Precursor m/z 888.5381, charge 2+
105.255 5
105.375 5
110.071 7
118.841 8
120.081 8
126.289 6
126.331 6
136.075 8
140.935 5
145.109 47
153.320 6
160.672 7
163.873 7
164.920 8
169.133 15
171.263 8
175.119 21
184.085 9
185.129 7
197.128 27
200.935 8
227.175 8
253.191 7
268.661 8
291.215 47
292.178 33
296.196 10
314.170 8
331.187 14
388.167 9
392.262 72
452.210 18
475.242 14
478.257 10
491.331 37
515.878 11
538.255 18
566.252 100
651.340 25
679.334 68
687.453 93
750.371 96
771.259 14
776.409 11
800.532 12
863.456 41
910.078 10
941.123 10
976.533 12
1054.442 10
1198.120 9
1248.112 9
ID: [+144.1021]-FC[+57.0215]NLALLLPVVTK[+144.1021] 99%
Molecular formula: C78[13C]6H142N18[15N]2O19S | Precursor error: -0.4 ppm | Explained intensity: 75% | Bonds covered: 11 of 12 | Protein: Regulator of microtubule dynamics protein 2 (Rmdn2, Q8BSE0) | Residues: 380-392 | Species: Mus musculus | Measured neutral mass: 1775.062 Da
Labelled peaks: imm(F) = 120.081; tag ion = 145.109; int PV-CO = 169.133; int LA = 185.129; int PV = 197.128; int LL = 227.175; y1 = 291.215; b1 = 292.178; int PVV = 296.196; int C[+57.0215]NL = 388.167; y2 = 392.262; b2 = 452.210; y3 = 491.331; a3 = 538.255; b3 = 566.252; a4 = 651.340; b4 = 679.334; y5 = 687.453; b5 = 750.371; y6 = 800.532; b6 = 863.456; b7 = 976.533

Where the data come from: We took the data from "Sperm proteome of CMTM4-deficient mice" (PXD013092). Sample from Mus musculus. Sample details: material: sperm; itraq mix: Cmtm4 knockout and wild type. Proteins were cut into peptides with trypsin. Mass spectrometer used: Q Exactive.